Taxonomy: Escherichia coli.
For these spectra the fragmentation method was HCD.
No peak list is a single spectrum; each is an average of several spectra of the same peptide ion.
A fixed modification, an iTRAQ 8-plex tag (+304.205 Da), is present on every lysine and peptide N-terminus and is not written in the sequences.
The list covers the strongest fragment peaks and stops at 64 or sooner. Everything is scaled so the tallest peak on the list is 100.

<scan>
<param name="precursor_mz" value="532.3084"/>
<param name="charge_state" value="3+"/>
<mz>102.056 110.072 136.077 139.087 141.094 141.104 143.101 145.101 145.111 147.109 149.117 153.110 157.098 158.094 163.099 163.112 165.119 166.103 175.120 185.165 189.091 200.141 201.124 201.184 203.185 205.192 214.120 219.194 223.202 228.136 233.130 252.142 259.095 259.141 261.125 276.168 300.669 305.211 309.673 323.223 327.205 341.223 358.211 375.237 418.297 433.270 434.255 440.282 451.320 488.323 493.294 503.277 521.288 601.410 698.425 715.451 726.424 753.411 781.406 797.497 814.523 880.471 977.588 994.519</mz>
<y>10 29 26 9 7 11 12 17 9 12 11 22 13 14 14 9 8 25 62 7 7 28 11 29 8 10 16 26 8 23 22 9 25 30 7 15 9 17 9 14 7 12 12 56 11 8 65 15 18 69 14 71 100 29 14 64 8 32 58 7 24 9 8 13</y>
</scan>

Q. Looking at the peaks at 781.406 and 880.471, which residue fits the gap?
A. Measured gap 99.065 versus residue mass 99.068: a match to valine (V).

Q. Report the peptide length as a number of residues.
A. It has 11 residues.

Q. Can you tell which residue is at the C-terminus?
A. That is arginine (R).

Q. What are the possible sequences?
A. ESPYVNLIVTR
Confidence in the match: 99%
Not ruled out: n/a

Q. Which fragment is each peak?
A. 102.056 is immonium E | 136.077 is immonium Y | 158.094 is y1-NH3 | 175.120 is y1 | 200.141 is int(NL-CO) | 201.124 is int(VT) | 214.120 is int(VN) | 228.136 is int(NL) | 233.130 is int(PY-CO) | 259.141 is y2-NH3 | 261.125 is int(PY) | 276.168 is y2 | 305.211 is cleaved tag | 327.205 is int(VNL) | 341.223 is int(NLI) | 358.211 is y3-NH3 | 375.237 is y3 | 434.255 is b1 | 440.282 is int(VNLI) | 488.323 is y4 | 493.294 is a2 | 503.277 is b2-H2O | 521.288 is b2 | 601.410 is y5 | 698.425 is y6-NH3 | 715.451 is y6 | 753.411 is a4 | 781.406 is b4 | 797.497 is y7-NH3 | 814.523 is y7 | 880.471 is b5 | 977.588 is y8 | 994.519 is b6

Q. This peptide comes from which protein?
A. D-methionine-binding lipoprotein MetQ (metQ, P28635), residues 224 to 234.

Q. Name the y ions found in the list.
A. y1, y2, y3, y4, y5, y6, y7 and y8.

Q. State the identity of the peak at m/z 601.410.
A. The identity of the m/z 601.410 peak is y5: the last 5 residues (LIVTR), charge 1+.

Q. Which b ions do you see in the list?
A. b1, b2, b4, b5 and b6.